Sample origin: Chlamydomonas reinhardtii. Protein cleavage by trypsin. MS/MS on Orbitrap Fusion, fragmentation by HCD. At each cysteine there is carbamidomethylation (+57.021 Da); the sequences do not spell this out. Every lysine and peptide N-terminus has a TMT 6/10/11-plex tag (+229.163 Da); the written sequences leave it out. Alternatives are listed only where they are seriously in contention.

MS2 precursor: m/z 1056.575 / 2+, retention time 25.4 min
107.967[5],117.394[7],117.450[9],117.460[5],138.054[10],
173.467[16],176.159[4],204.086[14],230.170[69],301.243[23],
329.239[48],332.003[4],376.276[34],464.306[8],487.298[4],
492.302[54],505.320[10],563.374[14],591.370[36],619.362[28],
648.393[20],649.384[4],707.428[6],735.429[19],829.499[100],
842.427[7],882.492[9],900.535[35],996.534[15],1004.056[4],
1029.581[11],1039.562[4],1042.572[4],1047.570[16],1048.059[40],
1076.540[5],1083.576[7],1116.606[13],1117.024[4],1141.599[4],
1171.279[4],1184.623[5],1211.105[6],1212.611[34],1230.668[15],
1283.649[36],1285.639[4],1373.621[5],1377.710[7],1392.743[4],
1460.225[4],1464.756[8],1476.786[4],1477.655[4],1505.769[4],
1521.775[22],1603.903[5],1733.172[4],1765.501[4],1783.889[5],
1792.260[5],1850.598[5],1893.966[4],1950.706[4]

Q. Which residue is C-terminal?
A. That is lysine (K).

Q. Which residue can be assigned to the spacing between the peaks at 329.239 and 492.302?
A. Measured gap 163.063 versus residue mass 163.063: a match to tyrosine (Y).

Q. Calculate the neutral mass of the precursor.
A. A neutral mass of 2111.135 Da follows from (m/z − 1.00728) × 2.

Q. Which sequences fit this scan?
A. VYVGSFNSEAPINEK (confidence 99%)

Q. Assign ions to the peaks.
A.
cleaved tag 230.170
a1 301.243
b1 329.239
y1 376.276
a2 464.306
b2 492.302
y2 505.320
a3 563.374
b3 591.370
y3 619.362
b4 648.393
a5 707.428
b5 735.429
y5 829.499
b6 882.492
y6 900.535
b7 996.534
y7 1029.581
p-H2O++ 1047.570
p-NH3++ 1048.059
b8 1083.576
y8 1116.606
a9 1184.623
b9 1212.611
b10 1283.649
y10 1377.710
y11 1464.756
y12 1521.775

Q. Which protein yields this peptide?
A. Uncharacterized protein (CHLRE_06g260950v5, A0A2K3DMQ6), residues 436 to 450.

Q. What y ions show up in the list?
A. y1, y2, y3, y5, y6, y7, y8, y10, y11 and y12.

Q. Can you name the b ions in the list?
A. b1, b2, b3, b4, b5, b6, b7, b8, b9 and b10.